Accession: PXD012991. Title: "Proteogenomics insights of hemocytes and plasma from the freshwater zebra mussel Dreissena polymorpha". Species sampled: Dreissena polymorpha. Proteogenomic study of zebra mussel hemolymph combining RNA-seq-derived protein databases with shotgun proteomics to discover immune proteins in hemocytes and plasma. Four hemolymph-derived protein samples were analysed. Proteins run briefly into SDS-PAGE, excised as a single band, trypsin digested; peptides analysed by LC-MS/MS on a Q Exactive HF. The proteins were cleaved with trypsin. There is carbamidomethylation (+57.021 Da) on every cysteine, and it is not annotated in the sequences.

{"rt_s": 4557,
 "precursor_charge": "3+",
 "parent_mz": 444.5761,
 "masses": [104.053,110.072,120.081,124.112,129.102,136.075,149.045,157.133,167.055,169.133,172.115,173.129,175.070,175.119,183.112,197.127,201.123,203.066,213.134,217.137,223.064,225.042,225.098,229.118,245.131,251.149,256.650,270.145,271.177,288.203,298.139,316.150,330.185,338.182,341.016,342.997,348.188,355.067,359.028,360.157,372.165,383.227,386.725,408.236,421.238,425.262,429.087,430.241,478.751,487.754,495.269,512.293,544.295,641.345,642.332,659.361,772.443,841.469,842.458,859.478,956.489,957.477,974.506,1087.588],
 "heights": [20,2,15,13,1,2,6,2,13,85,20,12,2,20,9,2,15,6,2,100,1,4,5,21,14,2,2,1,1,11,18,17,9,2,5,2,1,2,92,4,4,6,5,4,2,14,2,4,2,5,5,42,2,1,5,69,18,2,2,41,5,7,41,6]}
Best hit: IMLDSLFSHLR (high)
Modifications: none
Formula: C60H98N16O16S
Monoisotopic mass: 1330.7067 Da
Error: -0.2 ppm
Cleavages seen: 9 of 10
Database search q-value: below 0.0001
Residues whose order the peaks leave open: I1-M2
What each peak is: y1 at 175.119 | y2 at 288.203 | y3 at 425.262 | y3(2+) at 213.134 | y4 at 512.293 | y4(2+) at 256.650 | y5 at 659.361 | y5(2+) at 330.185 | y6 at 772.443 | y6(2+) at 386.725 | y7 at 859.478 | y7(2+) at 430.241 | y8 at 974.506 | y8(2+) at 487.754 | y9 at 1087.588 | y9(2+) at 544.295 | b2 at 245.131 | y2-17 at 271.177 | y3-17 at 408.236 | y4-17 at 495.269 | y5-18 at 641.345 | y5-17 at 642.332 | y7-18 at 841.469 | y7-17 at 842.458 | y7-18(2+) at 421.238 | y8-18 at 956.489 | y8-17 at 957.477 | y8-18(2+) at 478.751 | a2 at 217.137 | int. SL-28 at 173.129 | int. DS-28 at 175.070 | int. SL-18 at 183.112 | int. SL at 201.123 | int. DS at 203.066 | int. SH at 225.098 | int. LD at 229.118 | int. HL at 251.149 | int. LDS-18 at 298.139 | int. LDS at 316.150 | int. SHL at 338.182 | int. SLF at 348.188 | int. MLD at 360.157 | int. FSH at 372.165 | immonium M at 104.053 | immonium H at 110.072 | immonium F at 120.081